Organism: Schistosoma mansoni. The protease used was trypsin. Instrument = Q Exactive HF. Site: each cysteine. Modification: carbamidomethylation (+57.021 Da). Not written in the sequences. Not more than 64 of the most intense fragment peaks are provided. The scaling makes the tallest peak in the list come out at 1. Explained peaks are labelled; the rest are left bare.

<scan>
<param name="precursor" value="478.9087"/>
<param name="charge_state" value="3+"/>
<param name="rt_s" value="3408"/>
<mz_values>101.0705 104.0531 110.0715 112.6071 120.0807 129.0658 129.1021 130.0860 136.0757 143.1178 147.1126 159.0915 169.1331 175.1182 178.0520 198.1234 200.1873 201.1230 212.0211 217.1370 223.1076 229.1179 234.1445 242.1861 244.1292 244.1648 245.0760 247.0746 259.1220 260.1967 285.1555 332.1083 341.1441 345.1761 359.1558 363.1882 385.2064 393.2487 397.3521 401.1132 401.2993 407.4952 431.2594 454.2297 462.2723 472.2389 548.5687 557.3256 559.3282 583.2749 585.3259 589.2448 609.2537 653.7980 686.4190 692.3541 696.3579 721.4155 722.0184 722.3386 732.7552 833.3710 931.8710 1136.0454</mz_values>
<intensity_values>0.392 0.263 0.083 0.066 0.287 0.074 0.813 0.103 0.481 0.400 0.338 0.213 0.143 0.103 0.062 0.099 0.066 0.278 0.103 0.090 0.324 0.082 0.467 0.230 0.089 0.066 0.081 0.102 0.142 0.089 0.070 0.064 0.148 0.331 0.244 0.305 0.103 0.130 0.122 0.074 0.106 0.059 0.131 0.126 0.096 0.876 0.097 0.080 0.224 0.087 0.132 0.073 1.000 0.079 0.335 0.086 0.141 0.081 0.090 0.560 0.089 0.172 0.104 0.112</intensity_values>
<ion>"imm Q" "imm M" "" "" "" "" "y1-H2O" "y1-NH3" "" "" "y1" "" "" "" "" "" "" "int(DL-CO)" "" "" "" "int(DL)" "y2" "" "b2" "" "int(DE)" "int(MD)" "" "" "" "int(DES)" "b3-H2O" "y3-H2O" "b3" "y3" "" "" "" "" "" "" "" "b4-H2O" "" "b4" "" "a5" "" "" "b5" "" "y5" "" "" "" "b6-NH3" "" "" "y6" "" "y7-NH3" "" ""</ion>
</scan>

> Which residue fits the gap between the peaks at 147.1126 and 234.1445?
The step is 87.0319; serine (S) has residue mass 87.0320 and matches it.

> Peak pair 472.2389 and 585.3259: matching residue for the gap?
The gap amounts to 113.0870; the matching residue is leucine or isoleucine (L/I) at residue mass 113.0841.

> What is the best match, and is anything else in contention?
DKDLLQLMDESK
Chance of being right: 99%